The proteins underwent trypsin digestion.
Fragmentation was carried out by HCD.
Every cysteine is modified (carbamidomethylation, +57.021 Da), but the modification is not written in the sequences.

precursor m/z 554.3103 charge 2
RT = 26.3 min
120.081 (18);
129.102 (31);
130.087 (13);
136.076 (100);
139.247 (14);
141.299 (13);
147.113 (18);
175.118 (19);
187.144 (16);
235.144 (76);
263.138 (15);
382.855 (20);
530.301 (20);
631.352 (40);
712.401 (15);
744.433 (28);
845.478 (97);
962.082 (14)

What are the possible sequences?
1. YVTLTQNIR (99%)

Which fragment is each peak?
m/z 175.118: y1 +R
m/z 530.301: y4 +QNI
m/z 631.352: y5 +T
m/z 744.433: y6 +L
m/z 845.478: y7 +T
m/z 263.138: b2 +YV
m/z 235.144: a2
m/z 136.076: imm. Y